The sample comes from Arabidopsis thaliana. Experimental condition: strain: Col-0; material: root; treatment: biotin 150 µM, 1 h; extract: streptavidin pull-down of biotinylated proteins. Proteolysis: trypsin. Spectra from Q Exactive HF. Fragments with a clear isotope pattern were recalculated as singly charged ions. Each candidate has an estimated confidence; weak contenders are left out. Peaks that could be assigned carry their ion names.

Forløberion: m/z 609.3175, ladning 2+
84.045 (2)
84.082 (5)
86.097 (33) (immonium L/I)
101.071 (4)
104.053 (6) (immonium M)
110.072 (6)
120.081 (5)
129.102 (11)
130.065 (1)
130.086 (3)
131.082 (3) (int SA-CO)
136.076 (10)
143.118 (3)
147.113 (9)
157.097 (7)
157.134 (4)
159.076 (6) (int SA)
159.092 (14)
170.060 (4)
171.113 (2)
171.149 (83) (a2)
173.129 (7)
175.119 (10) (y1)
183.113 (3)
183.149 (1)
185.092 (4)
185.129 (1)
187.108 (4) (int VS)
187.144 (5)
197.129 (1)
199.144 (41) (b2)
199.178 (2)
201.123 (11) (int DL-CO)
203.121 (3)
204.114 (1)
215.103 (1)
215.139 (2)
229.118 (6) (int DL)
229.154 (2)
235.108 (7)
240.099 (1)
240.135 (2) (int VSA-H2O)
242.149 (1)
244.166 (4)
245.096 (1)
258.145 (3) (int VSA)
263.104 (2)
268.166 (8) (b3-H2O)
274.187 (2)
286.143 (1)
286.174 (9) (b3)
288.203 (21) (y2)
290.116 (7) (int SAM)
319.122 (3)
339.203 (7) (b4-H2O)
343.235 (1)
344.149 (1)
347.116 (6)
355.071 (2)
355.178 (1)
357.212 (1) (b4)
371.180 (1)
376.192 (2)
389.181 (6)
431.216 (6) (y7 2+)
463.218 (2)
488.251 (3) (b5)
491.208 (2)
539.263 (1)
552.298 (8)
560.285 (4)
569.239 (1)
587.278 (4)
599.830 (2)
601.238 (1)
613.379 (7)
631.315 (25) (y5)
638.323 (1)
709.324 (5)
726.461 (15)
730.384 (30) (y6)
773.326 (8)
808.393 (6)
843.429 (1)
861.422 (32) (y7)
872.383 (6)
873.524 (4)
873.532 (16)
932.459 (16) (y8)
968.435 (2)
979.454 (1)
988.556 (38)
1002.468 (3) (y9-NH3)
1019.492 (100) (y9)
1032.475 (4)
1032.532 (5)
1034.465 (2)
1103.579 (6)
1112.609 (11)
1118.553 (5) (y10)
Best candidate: VVSAMVNNDLR (99%)
Modified residues: none
Elemental formula: C50H88N16O17S
Matched intensity: 59%
Measured neutral mass: 1216.620 Da
Order not shown by the fragments: N7-D9